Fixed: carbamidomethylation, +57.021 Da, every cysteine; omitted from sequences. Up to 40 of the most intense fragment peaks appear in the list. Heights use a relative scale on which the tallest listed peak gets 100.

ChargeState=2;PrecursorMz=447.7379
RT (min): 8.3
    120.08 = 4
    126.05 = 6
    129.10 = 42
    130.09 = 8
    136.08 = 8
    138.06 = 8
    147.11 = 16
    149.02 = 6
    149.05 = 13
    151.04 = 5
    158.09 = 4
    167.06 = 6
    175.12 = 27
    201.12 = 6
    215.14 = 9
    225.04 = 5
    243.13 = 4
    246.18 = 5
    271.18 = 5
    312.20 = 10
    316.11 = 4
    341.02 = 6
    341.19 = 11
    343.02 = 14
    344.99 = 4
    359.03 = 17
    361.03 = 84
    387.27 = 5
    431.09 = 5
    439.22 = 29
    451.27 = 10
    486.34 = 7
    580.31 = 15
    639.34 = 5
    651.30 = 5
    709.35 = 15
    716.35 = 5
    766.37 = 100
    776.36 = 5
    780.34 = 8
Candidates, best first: {"KGEEYLR": "very strong, 99%"}
Modified residues: none; Bond coverage: 5 of 6; Residues the ladder does not order: Y5-L6
Explained peaks:
mz,ion
766.37,y6
439.22,parent-NH3^2+
175.12,y1
709.35,y5
580.31,y4
451.27,y3
136.08,immonium Y
271.18,y2-NH3
158.09,y1-NH3
316.11,int. GEE

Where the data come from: Label-free metaproteomics of stool microbes from healthy volunteers and ulcerative colitis patients, run in parallel with 16S rRNA sequencing, to find proteins differing between the groups. A subset of samples was also enriched with a biotinylated fluorophosphonate probe to profile active serine hydrolases. Digested with trypsin. Acquired on Orbitrap Fusion with HCD.